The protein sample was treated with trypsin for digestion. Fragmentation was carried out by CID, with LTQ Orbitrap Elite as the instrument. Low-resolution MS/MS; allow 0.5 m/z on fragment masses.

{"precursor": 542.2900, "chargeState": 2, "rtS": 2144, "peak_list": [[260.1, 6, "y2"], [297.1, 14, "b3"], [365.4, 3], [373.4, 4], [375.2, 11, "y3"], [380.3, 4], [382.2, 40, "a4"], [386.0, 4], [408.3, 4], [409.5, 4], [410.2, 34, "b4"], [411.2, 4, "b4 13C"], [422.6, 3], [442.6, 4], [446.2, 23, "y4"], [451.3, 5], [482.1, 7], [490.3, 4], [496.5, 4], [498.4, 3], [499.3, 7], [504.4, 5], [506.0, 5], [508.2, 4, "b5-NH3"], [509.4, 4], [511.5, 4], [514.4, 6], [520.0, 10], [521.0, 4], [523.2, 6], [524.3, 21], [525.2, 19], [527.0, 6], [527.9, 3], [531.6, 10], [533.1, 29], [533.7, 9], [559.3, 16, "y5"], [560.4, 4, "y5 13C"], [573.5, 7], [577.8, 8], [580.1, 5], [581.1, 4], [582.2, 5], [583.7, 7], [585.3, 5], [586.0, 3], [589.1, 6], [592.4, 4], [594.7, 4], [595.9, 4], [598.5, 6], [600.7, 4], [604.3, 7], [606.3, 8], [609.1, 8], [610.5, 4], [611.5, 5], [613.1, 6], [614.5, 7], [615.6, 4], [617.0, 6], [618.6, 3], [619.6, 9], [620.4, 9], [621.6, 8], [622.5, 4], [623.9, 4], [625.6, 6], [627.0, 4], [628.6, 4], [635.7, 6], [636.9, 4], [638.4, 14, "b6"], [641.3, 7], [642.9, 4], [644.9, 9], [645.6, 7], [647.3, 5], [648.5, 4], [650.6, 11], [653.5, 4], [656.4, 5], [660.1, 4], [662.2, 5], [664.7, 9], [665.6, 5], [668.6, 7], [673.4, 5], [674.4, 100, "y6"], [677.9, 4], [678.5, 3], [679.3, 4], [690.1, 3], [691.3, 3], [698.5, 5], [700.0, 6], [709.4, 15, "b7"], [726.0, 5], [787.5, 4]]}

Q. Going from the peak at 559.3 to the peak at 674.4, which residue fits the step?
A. The spacing of 115.1 matches aspartate (D), whose residue mass is 115.0.

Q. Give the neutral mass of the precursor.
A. From (m/z − 1.00728) × 2 we get 1082.565 Da.

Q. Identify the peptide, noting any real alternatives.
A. [Gln->pyro-Glu]-QANIDLADLK - 0.99

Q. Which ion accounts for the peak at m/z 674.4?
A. The peak at m/z 674.4 is the ion y6, which here means the last 6 residues (DLADLK), charge 1+.

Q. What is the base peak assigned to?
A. Ion y6 is the peak at m/z 674.4: the last 6 residues (DLADLK), charge 1+.

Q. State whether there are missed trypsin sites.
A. Missed sites: 0.